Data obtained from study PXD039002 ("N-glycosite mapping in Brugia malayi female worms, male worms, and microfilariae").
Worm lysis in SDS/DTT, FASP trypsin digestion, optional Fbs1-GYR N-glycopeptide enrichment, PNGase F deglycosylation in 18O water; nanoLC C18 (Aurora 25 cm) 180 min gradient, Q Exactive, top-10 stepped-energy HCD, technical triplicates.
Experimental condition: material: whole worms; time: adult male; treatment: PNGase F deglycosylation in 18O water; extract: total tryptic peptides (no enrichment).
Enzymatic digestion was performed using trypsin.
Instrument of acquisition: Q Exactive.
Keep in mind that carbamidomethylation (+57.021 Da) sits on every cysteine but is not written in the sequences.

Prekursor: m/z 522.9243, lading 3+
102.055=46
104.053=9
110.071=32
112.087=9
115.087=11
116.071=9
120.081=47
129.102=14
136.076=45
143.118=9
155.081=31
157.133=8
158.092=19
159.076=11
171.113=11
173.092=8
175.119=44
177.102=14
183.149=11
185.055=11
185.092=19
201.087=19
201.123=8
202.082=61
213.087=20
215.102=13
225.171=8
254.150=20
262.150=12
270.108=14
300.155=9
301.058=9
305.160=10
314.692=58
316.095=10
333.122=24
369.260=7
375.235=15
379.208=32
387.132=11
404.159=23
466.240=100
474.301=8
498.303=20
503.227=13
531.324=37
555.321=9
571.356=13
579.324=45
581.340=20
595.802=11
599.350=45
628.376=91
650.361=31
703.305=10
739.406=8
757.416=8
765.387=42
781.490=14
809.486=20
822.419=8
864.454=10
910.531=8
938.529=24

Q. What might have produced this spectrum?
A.
1. SNMAVAEVDALSGFR | near certain

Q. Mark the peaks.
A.
ion	m/z
imm E	102.055
imm M	104.053
imm R-17	112.087
imm F	120.081
y1-17	158.092
y1	175.119
b2-17	185.055
b2	202.082
internal VAE	300.155
y2-17	305.160
b3-17	316.095
b3	333.122
y3	379.208
b4-17	387.132
b4	404.159
y4	466.240
b5	503.227
y5	579.324
y6	650.361
b7	703.305
y7	765.387
y8	864.454
Apparently also in the isolation window: RIVETPLEPGVISR (3+), giving y2 262.150, b3 369.260, y3 375.235, y4 474.301, b4 498.303, y5 531.324, b5 599.350, y6 628.376, y7 757.416, b7 809.486, b8 938.529